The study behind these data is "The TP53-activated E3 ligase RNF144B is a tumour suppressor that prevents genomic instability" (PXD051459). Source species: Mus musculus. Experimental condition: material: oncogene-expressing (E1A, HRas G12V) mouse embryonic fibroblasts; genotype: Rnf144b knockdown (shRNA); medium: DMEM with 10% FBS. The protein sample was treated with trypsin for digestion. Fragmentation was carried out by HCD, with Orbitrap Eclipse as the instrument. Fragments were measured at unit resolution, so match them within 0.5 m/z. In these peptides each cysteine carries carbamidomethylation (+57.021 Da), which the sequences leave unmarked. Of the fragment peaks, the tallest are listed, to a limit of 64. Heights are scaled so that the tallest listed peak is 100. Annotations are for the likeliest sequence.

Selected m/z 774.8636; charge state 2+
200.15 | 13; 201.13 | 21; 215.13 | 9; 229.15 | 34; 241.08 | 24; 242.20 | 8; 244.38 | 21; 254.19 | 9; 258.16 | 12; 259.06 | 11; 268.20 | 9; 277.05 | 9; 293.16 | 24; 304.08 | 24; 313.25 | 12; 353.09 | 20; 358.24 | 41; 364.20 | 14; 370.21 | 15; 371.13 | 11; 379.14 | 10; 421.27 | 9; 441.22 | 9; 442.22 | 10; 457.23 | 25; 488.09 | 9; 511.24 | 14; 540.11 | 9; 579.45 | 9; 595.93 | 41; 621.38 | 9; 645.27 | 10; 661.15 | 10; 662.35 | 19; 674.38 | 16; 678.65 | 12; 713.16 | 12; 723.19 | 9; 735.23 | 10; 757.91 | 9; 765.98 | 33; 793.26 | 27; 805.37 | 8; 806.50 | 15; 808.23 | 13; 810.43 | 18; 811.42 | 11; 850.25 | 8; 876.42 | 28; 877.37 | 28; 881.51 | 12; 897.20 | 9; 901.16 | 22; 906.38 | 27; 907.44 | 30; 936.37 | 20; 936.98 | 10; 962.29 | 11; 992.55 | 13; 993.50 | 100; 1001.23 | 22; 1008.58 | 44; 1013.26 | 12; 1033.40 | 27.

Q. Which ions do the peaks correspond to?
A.
304.08: y2
662.35: y5
793.26: y6
906.38: y7
993.50: y8
229.15: b2
358.24: b3
457.23: b4
645.27: y5-17
201.13: a2
765.98: precursor-18^2

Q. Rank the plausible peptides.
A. VEEVVSLMNEDER
Assignment confidence: very high, 99%
Not ruled out: none

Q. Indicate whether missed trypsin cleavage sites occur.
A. Zero missed sites.